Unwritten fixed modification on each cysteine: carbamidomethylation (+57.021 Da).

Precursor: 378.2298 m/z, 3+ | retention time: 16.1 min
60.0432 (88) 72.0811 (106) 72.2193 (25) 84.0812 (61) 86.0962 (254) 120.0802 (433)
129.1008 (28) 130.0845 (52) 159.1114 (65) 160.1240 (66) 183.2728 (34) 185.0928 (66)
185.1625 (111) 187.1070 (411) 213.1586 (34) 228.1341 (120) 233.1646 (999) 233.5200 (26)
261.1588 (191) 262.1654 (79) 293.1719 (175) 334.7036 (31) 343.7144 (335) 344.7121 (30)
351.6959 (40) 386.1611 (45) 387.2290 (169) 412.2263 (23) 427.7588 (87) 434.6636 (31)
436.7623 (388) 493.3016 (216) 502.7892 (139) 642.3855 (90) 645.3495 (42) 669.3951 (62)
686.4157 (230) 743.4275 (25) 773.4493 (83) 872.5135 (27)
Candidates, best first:
1) FIVSPSNLKK, probability 90%
PTMs: none
Formula: C53H89N13O14
Precursor error: +2.1 ppm
Share of listed intensity explained: 84%
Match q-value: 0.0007
Protein match: LRRC37A/B like protein 1 C-terminal domain-containing protein (LOC100063851, A0A9L0T5T2)
Residues: 222-231
Taxon: Equus caballus
Neutral mass: 1131.668 Da
Order taken from the database: P5-K10
Peak labels: {"a2": 233.1646, "imm. F": 120.0802, "int VS": 187.1070, "y8++": 436.7623, "y6++": 343.7144, "imm. L/I": 86.0962, "y6": 686.4157, "y9++": 493.3016, "b2": 261.1588, "y7++": 387.2290, "int NL": 228.1341, "int IV-CO": 185.1625, "imm. V": 72.0811, "imm. S": 60.0432, "y8-H2O++": 427.7588, "y7": 773.4493, "int SP": 185.0928, "int VS-CO": 159.1114, "y6-NH3": 669.3951, "imm. K-NH3": 84.0812, "y1-NH3": 130.0845, "int IV": 213.1586, "y6-H2O++": 334.7036, "y1-H2O": 129.1008, "y8": 872.5135}

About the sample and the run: Species: Equus caballus. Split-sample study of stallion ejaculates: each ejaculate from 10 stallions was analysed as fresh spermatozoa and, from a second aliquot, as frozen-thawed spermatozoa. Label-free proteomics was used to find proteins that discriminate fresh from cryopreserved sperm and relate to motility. Sample details: material: spermatozoa; method: reversed-phase UHPLC, positive ESI, Q-TOF, auto MS/MS, label-free. Peptides were produced with trypsin as the protease. Precursor fragmentation: CID.